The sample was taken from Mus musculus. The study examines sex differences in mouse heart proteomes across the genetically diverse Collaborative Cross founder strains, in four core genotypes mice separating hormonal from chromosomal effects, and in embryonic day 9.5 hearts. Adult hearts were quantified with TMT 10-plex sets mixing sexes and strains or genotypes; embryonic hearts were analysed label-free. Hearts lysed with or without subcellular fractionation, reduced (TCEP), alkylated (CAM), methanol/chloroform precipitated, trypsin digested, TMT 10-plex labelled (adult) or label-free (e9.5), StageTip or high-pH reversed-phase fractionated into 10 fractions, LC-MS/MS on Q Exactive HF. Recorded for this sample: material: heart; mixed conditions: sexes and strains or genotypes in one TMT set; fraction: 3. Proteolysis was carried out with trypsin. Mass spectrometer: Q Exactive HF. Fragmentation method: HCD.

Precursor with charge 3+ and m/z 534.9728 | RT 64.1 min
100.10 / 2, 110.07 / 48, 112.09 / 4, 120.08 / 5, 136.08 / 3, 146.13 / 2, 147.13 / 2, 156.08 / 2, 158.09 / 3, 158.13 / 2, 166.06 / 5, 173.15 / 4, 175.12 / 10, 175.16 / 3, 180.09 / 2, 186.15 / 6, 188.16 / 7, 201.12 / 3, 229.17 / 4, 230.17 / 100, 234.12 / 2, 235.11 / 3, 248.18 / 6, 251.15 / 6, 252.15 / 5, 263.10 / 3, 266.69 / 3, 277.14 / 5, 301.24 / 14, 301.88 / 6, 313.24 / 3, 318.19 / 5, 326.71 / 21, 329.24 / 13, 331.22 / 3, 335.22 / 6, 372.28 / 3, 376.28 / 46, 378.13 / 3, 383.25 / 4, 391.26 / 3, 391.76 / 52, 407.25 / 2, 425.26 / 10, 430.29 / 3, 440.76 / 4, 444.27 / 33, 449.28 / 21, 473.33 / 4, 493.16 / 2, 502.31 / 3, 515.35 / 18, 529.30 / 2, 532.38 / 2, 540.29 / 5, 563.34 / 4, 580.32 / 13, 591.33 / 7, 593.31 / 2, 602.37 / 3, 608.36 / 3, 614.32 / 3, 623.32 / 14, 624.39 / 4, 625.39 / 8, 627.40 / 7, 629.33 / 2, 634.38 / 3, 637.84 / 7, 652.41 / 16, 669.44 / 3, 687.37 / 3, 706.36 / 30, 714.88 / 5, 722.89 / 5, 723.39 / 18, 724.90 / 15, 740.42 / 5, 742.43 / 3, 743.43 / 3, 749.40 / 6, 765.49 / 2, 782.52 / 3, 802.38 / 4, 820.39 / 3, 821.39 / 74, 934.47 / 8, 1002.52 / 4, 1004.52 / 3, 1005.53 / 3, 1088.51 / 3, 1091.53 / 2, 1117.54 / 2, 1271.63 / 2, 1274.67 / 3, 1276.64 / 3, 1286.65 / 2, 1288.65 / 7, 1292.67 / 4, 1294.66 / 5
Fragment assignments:
  376.28 y1
  532.38 y2
  266.69 y2++
  669.44 y3
  335.22 y3++
  782.52 y4
  391.76 y4++
  449.28 y5++
  580.32 y7++
  1274.67 y8
  637.84 y8++
  329.24 b1
  444.27 b2
  591.33 b3
  706.36 b4
  821.39 b5
  934.47 b6
  614.32 b8++
  515.35 y2-NH3
  652.41 y3-NH3
  326.71 y3-NH3++
  765.49 y4-NH3
  383.25 y4-NH3++
  440.76 y5-NH3++
  629.33 y8-NH3++
  301.24 a1
  563.34 a3
  529.30 p-NH3+++
  235.11 internal DF-CO
  251.15 internal IH
  263.10 internal DF
  378.13 internal DFD
  407.25 internal IHR
  493.16 internal DFDD
  110.07 Imm-H
  112.09 Imm-R-NH3
  120.08 Imm-F
  230.17 intact tag
Peptide: (+229.16)-VDFDDIHRK(+229.16), probability 99%
Molecular formula: C66[13C]8H117N17[15N]2O20
Calculated monoisotopic mass: 1601.8931 Da
Precursor error: +2.1 ppm
Cleavages seen: 8 of 8
Order taken from the database: none